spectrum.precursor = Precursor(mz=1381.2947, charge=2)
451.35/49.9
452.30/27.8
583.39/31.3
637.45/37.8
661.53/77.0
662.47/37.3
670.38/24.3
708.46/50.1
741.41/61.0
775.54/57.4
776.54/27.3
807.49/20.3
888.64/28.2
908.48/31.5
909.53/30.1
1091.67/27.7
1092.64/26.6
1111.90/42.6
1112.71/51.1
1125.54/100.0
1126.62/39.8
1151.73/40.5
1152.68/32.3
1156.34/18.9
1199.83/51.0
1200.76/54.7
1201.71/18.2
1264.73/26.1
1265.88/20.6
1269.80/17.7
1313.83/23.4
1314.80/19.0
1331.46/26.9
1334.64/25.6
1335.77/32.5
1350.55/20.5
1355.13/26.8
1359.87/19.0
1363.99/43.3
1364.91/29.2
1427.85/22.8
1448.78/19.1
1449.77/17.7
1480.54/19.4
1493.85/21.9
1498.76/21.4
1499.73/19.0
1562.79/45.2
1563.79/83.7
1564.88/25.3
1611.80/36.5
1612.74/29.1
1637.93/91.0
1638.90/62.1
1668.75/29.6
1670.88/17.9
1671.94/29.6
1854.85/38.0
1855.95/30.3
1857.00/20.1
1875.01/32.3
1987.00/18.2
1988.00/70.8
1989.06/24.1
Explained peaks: 451.35 -> y1 | 661.53 -> y3 | 775.54 -> y4 | 888.64 -> y5 | 1199.83 -> y8 | 1313.83 -> y9 | 1427.85 -> y10 | 1670.88 -> y12 | 452.30 -> b1 | 1091.67 -> b7 | 1334.64 -> b9 | 1448.78 -> b10 | 1562.79 -> b11 | 1987.00 -> b15 | 662.47 -> y3 iso1 | 776.54 -> y4 iso1 | 1314.80 -> y9 iso1 | 1449.77 -> b10 iso1
Interpretation: (+304.21)-FPTLTNINENNPTLLNPIK(+304.21)
Match confidence: 99%
Alternatives: none in contention
Precursor mass error: +2.8 ppm; Intensity explained: 26%; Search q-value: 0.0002; Protein match: NADH-ubiquinone oxidoreductase chain 5 (MT-ND5, P03915); Location: 437-455; Protein's organism: Homo sapiens; Measured neutral mass: 2760.575 Da; Stretches of unproven order: P2-I7, N8-E9, P12-L14, P17-I18

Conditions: Sample origin: Homo sapiens. The digesting enzyme was trypsin. Mass spectrometer Orbitrap Fusion Lumos, fragmentation CID. Expect fragment mass errors of up to 0.5 m/z.